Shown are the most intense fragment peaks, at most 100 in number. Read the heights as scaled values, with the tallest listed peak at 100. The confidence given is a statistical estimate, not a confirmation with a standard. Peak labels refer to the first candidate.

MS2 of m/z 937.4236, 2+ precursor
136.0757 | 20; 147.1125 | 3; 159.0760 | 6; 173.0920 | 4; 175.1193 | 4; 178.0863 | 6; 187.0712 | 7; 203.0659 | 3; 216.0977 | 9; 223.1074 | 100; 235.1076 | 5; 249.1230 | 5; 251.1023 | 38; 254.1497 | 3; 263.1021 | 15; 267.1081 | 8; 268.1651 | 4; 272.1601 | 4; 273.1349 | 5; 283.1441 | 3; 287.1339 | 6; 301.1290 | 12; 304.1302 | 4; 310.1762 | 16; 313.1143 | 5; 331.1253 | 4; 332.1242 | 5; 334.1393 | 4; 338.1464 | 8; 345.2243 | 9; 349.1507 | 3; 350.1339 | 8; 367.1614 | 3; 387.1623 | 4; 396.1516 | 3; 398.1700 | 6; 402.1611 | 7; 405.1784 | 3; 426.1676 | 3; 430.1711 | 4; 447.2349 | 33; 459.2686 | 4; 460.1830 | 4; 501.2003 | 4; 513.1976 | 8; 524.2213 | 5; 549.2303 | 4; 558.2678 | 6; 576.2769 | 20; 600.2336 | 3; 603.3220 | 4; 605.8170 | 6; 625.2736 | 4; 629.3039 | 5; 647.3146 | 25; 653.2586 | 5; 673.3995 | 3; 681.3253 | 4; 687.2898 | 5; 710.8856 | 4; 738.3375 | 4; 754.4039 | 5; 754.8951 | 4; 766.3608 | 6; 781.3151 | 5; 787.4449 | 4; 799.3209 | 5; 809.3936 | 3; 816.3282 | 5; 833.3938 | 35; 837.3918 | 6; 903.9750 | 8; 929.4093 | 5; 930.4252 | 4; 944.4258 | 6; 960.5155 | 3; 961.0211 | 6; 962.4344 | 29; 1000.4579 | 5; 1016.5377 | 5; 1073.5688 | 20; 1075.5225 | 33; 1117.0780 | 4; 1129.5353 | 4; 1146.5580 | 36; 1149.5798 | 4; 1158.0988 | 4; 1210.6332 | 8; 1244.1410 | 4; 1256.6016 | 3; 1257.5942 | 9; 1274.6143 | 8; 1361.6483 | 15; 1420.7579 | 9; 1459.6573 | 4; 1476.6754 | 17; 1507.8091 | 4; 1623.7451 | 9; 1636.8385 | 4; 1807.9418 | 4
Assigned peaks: 147.1125 [y1 +K], 310.1762 [y2 +Y], 447.2349 [y3 +H], 576.2769 [y4 +E], 647.3146 [y5 +A], 833.3938 [y6 +W], 962.4344 [y7 +E], 1075.5225 [y8 +L], 1146.5580 [y9 +A], 1274.6143 [y10 +Q], 1361.6483 [y11 +S], 681.3253 [y11++], 1476.6754 [y12 +D], 1623.7451 [y13 +F], 251.1023 [b2 +SY], 398.1700 [b3 +F], 513.1976 [b4 +D], 600.2336 [b5 +S], 799.3209 [b7 +QA], 558.2678 [y4-H2O], 629.3039 [y5-H2O], 944.4258 [y7-H2O], 1129.5353 [y9-NH3], 1256.6016 [y10-H2O], 1257.5942 [y10-NH3], 1459.6573 [y12-NH3], 781.3151 [b7-H2O], 223.1074 [a2], 203.0659 [DS internal], 216.0977 [SQ internal], 235.1076 [FD-CO internal], 263.1021 [FD internal], 267.1081 [EH internal], 273.1349 [HY-CO internal], 287.1339 [SQA internal], 301.1290 [HY internal], 313.1143 [DSQ-H2O internal], 331.1253 [DSQ internal], 332.1242 [FDS-H2O internal], 338.1464 [AEH internal], 350.1339 [FDS internal], 402.1611 [DSQA internal], 426.1676 [YFD internal], 430.1711 [EHY internal], 524.2213 [WAEH internal], 136.0757 [imm. Y]
Shortlist:
1) SYFDSQALEWAEHYK, 0.99
Mass error: +0.4 ppm
Backbone bonds with an ion: 13 of 14
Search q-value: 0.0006
From protein: Larval serum protein 2 (Lsp2, Q24388)
Protein positions: 169-183
Protein's organism: Drosophila melanogaster
Precursor neutral mass: 1872.833 Da

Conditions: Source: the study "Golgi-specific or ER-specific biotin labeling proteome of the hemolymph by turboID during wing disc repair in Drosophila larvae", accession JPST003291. Material from Drosophila melanogaster was analysed. Sample details: material: larval hemolymph; genotype: fat body Mgat2-V5-TurboID (Golgi-targeted); treatment: wing disc ablation. Proteins were cut into peptides with trypsin. The fragmentation method was HCD, and the measurements were made on Q Exactive.